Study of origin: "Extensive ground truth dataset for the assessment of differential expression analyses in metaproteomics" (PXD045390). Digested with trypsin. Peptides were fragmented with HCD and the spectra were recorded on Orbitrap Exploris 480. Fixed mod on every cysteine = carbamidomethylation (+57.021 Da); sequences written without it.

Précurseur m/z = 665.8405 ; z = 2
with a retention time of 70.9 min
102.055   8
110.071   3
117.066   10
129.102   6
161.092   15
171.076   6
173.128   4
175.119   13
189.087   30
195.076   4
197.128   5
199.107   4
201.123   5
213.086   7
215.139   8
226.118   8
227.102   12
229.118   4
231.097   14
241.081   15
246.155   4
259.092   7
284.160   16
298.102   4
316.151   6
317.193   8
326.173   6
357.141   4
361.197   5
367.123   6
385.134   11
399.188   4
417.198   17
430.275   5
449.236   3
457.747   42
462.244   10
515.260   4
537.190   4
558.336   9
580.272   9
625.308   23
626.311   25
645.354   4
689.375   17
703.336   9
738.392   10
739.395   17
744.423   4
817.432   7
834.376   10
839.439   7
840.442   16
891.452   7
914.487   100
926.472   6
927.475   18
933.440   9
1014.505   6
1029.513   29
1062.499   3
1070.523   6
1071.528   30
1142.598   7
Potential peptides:
  TSLDPQMQIAAR (tentative)
  TSLDPQMQLAAR (tentative)
Precursor neutral mass: 1329.666 Da
Assignments for the first candidate:
102.055   8 = unassigned
110.071   3 = unassigned
117.066   10 = unassigned
129.102   6 = unassigned
161.092   15 = a2
171.076   6 = b2-H2O
173.128   4 = int(SL-CO)
175.119   13 = y1
189.087   30 = b2
195.076   4 = unassigned
197.128   5 = unassigned
199.107   4 = unassigned
201.123   5 = int(SL)
213.086   7 = int(DP)
215.139   8 = unassigned
226.118   8 = int(PQ)
227.102   12 = unassigned
229.118   4 = int(LD)
231.097   14 = unassigned
241.081   15 = unassigned
246.155   4 = y2
259.092   7 = unassigned
284.160   16 = b3-H2O
298.102   4 = unassigned
316.151   6 = int(SLD)
317.193   8 = y3
326.173   6 = int(LDP)
357.141   4 = unassigned
361.197   5 = unassigned
367.123   6 = unassigned
385.134   11 = unassigned
399.188   4 = b4-H2O
417.198   17 = b4
430.275   5 = y4
449.236   3 = y8-NH3^2
457.747   42 = y8^2
462.244   10 = unassigned
515.260   4 = y9^2
537.190   4 = unassigned
558.336   9 = y5
580.272   9 = unassigned
625.308   23 = unassigned
626.311   25 = unassigned
645.354   4 = unassigned
689.375   17 = y6
703.336   9 = unassigned
738.392   10 = unassigned
739.395   17 = unassigned
744.423   4 = unassigned
817.432   7 = y7
834.376   10 = unassigned
839.439   7 = unassigned
840.442   16 = unassigned
891.452   7 = unassigned
914.487   100 = y8
926.472   6 = unassigned
927.475   18 = unassigned
933.440   9 = unassigned
1014.505   6 = unassigned
1029.513   29 = y9
1062.499   3 = unassigned
1070.523   6 = unassigned
1071.528   30 = unassigned
1142.598   7 = y10
Further peaks fit a co-eluting peptide: EEGSSTIYTWR, 2+, precursor 664.81. Ions: b2 259.092, y2 361.197, y3 462.244, y4 625.308, y5 738.392, y6 839.439, y7 926.472, y9 1070.523